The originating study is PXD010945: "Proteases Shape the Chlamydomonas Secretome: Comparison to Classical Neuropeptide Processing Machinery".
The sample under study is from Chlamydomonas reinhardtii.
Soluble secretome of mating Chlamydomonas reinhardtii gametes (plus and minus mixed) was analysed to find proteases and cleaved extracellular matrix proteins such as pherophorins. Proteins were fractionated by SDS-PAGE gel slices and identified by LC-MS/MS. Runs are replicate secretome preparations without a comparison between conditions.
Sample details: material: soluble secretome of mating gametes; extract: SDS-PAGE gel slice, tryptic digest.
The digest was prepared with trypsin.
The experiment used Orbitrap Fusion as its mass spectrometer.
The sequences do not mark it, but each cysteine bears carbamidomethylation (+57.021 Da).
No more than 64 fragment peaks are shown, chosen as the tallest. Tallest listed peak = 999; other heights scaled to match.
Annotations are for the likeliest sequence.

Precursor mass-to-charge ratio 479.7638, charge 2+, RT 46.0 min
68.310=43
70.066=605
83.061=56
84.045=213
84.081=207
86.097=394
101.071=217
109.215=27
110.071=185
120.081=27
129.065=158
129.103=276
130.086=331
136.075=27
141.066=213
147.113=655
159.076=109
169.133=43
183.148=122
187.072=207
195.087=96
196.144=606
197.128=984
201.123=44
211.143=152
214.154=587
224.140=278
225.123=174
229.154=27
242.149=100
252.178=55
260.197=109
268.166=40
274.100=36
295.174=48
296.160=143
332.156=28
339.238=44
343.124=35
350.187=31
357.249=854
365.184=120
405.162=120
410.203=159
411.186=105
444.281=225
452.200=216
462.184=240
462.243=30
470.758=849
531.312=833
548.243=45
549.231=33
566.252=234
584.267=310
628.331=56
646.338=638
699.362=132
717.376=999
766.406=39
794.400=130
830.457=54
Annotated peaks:
- imm. P, 70.066
- imm. Q-NH3, 84.045
- imm. K-NH3, 84.081
- imm. L/I, 86.097
- a1, 101.071
- y1-H2O, 129.103
- y1-NH3, 130.086
- y1, 147.113
- internal AD-CO, 159.076
- internal PL-CO, 183.148
- internal AD, 187.072
- internal PL, 211.143
- a2, 214.154
- b2-H2O, 224.140
- b2-NH3, 225.123
- b2, 242.149
- y2, 260.197
- internal ADS, 274.100
- b3-H2O, 295.174
- b3-NH3, 296.160
- y3-H2O, 339.238
- y7-H2O++, 350.187
- y3, 357.249
- b4-H2O, 410.203
- b4-NH3, 411.186
- y4, 444.281
- precursor-H2O++, 470.758
- y5, 531.312
- b6-H2O, 584.267
- y6-H2O, 628.331
- y6, 646.338
- y7-H2O, 699.362
- y7, 717.376
- b8-H2O, 794.400
- y8, 830.457
Possible sequences:
1. QLADSSPLK (99%)
PTMs: none
Calculated monoisotopic mass: 957.5131 Da
Mass error: -0.1 ppm
Matched intensity: 73%
Source protein: 3-isopropylmalate dehydrogenase (CHLRE_07g325400v5, A8I7N8)
Organism: Chlamydomonas reinhardtii
Residues whose order the peaks leave open: none